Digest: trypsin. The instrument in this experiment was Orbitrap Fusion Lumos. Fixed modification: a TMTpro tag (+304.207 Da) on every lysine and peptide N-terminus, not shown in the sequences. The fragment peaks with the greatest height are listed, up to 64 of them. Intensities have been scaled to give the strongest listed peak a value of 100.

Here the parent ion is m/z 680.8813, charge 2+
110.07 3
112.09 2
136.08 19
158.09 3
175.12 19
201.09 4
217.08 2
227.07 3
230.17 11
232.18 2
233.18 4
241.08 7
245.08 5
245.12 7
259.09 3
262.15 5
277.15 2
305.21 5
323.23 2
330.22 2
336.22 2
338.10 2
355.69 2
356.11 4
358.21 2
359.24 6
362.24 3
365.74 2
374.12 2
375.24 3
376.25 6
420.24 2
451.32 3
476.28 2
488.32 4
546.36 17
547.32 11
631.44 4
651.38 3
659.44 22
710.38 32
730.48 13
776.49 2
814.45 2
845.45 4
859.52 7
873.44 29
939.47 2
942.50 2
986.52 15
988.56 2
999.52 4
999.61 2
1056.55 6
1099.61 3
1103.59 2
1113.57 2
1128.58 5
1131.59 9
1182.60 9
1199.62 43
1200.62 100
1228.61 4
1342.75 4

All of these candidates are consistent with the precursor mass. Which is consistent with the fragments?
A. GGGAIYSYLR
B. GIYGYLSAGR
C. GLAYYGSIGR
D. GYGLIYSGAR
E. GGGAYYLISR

It is E, GGGAYYLISR.

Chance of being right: 0.99
Assigned peaks: 175.12 [y1], 262.15 [y2], 375.24 [y3], 488.32 [y4], 651.38 [y5], 814.45 [y6], 942.50 [y8], 999.52 [y9], 362.24 [b1], 476.28 [b3], 547.32 [b4], 710.38 [b5], 873.44 [b6], 986.52 [b7], 1099.61 [b8], 158.09 [y1-NH3], 245.12 [y2-NH3], 358.21 [y3-NH3], 845.45 [a6], 112.09 [imm(R-NH3)], 136.08 [imm(Y)], 305.21 [intact tag]